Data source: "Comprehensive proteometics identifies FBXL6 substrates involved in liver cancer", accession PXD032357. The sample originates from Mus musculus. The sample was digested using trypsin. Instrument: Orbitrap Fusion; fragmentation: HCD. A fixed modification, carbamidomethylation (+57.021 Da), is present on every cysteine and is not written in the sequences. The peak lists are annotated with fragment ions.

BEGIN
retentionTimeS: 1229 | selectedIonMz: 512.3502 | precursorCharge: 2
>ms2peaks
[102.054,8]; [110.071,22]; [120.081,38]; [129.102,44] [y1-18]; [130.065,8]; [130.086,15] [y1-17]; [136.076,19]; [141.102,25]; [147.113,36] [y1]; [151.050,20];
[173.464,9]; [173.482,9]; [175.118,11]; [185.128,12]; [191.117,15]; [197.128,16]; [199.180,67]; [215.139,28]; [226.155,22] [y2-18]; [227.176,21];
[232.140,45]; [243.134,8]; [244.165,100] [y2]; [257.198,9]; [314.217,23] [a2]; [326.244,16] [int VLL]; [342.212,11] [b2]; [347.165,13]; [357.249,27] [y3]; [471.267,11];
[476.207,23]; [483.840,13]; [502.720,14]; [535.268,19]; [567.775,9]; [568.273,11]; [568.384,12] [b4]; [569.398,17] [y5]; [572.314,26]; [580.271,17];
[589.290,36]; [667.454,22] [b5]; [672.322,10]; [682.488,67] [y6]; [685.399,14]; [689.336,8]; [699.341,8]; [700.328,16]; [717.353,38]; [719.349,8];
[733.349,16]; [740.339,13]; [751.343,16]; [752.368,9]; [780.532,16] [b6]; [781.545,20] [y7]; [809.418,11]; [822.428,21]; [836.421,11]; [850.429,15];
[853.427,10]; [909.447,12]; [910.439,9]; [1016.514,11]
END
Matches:
* K(+114.04)VLLVLPK | very high
PTMs: a diglycine remnant of ubiquitin on K1 | Calculated mass: 1022.6852 Da | Share of listed intensity explained: 35% | Cleavages seen: 7 of 7 | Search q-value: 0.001 | Protein: SLIT-ROBO Rho GTPase-activating protein 2 (Srgap2, Q91Z67) | Position in protein: 603-610 | Protein's organism: Mus musculus | Neutral mass: 1022.686 Da | Stretches of unproven order: none